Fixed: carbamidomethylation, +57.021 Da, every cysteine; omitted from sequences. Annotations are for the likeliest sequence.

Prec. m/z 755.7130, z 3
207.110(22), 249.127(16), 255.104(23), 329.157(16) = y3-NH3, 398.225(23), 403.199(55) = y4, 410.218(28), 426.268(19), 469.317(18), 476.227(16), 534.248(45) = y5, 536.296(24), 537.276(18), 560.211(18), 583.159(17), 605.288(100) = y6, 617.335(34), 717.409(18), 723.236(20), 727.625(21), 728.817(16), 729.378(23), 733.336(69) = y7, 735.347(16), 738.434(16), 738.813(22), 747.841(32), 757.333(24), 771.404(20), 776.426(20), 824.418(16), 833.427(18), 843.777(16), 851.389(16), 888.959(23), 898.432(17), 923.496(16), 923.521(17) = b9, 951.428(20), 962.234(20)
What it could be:
  LPATALIDQFYAEVQAMGGNR: good, 90%
Molecular formula: C100H157N27O31S
Mass error: -3.9 ppm
Matched intensity: 31%
Bond coverage: 5 of 20
Organism: Caulobacter vibrioides

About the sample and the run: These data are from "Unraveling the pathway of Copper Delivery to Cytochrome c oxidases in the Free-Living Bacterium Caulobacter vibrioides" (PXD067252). The sample was obtained from Caulobacter vibrioides NA1000. Sample conditions: strain: NA1000; material: whole cells. Digestion enzyme: trypsin. Spectrometer: timsTOF Pro.